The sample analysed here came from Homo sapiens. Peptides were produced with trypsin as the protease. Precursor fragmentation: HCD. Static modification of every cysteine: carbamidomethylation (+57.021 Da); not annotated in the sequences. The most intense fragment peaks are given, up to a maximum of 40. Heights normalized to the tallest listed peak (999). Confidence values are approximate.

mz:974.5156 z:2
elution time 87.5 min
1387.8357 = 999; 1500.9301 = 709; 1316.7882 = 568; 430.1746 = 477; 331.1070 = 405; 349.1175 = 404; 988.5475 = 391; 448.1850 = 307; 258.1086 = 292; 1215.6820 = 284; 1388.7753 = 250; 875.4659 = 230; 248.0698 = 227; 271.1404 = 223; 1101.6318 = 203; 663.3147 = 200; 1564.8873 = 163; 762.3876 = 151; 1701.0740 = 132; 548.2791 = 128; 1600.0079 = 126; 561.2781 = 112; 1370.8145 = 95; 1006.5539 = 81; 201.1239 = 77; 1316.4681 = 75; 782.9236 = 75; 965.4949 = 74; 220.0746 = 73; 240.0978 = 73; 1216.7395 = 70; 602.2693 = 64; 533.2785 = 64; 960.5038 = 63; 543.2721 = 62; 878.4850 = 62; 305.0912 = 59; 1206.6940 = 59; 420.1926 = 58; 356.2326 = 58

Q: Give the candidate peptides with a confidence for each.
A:
  SCTVIATNILLVDEIMR [99%]

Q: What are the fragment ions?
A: 548.28 -> y4; 663.31 -> y5; 762.39 -> y6; 875.47 -> y7; 988.55 -> y8; 1101.63 -> y9; 1215.68 -> y10; 248.07 -> b2; 349.12 -> b3; 448.19 -> b4; 561.28 -> b5; 331.11 -> b3-18; 430.17 -> b4-18; 220.07 -> a2; 420.19 -> a4; 533.28 -> a5; 965.49 -> p-18^2+; 201.12 -> internal TV

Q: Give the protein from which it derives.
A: T-complex protein 1 subunit zeta (CCT6A, P40227), residues 507 to 523; the same sequence is also encoded elsewhere (other genes: 1).

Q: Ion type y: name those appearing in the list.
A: y4, y5, y6, y7, y8, y9 and y10.

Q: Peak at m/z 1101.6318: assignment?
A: m/z 1101.6318 is labelled y9, which refers to the last 9 residues (ILLVDEIMR), charge 1+.